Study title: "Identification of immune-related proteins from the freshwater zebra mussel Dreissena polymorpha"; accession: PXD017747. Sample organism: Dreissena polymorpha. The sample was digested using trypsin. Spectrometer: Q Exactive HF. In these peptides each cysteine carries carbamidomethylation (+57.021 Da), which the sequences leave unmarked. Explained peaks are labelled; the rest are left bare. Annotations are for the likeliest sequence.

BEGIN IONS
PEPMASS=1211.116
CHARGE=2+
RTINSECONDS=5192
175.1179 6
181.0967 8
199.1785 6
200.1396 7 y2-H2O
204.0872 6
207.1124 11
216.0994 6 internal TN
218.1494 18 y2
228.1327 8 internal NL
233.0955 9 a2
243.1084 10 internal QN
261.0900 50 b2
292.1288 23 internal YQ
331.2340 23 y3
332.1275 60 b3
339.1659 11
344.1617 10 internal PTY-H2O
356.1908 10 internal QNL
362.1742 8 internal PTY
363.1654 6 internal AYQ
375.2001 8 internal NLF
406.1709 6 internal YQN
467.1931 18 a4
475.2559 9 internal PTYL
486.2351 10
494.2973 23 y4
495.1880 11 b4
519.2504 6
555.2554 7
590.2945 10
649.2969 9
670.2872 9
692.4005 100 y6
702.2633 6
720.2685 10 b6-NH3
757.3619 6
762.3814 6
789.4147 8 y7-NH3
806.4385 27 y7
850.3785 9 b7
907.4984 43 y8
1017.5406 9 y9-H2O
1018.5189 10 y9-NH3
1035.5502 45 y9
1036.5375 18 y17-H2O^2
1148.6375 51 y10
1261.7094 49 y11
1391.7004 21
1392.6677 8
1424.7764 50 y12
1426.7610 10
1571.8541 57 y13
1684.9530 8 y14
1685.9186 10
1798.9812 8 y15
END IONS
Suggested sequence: MEAYQNLFYLLQTNPTYLAK 0.99
Modifications: none; Formula: C113H169N25O32S; Intensity explained: 83%; Source protein: Ras GTPase-activating-like protein IQGAP1 (DPMN_106592, A0A9D4K591); Protein's organism: Dreissena polymorpha; Observed mass: 2420.217 Da; Residues whose order the peaks leave open: M1-E2, P15-T16, A19-K20